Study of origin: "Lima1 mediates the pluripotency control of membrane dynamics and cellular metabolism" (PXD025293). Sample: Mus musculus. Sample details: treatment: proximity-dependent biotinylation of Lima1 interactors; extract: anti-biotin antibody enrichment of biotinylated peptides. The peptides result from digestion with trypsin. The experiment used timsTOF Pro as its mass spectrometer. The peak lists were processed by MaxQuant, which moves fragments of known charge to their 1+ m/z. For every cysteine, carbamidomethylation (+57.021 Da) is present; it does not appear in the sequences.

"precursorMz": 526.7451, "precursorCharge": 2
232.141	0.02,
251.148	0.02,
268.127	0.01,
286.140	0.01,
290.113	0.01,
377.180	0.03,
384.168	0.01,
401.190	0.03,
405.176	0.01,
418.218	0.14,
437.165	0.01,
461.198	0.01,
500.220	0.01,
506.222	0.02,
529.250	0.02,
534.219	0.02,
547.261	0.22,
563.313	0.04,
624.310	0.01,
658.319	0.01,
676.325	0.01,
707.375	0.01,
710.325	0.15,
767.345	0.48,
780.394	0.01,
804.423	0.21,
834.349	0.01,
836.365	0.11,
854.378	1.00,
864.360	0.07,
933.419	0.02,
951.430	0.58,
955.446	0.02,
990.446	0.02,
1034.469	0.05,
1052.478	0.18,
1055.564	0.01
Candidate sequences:
  TPSGYEWGR, 99%
Mass error: +3.2 ppm
Matched intensity: 84%
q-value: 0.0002
Protein match: Pre-mRNA-processing-splicing factor 8 (Prpf8, Q99PV0)
Neutral mass: 1051.476 Da
Residues whose order the peaks leave open: G8-R9
Peak annotations: {"854.378": "y7", "951.430": "y8", "767.345": "y6", "547.261": "y4", "1052.478": "prec", "710.325": "y5", "418.218": "y3", "836.365": "y7-H2O", "401.190": "y3-NH3", "933.419": "y8-H2O", "534.219": "int. PSGYE", "529.250": "y4-H2O", "232.141": "y2", "506.222": "b5", "405.176": "int. PSGY", "268.127": "b3-H2O", "286.140": "b3", "437.165": "int. SGYE"}